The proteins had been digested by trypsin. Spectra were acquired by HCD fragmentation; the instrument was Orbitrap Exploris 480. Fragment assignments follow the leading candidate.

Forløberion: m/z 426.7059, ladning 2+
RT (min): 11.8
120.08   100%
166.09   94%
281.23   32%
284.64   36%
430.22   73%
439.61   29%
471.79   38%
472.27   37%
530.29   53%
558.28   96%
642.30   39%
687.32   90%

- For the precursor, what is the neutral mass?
  Subtract 1.00728 from the m/z and multiply the result by 2: 851.397 Da.

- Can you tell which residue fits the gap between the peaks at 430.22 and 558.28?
  Observed difference: 128.06. Matching residue: glutamine (Q). Residue mass: 128.06.

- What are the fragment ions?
  166.09 is y1, 430.22 is b4, 558.28 is b5, 687.32 is b6, 530.29 is a5, 120.08 is Imm-F

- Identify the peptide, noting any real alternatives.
  RMAAQEF 95%

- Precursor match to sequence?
  The calculated m/z equals 426.7053; accordingly, the error equals +1.5 ppm.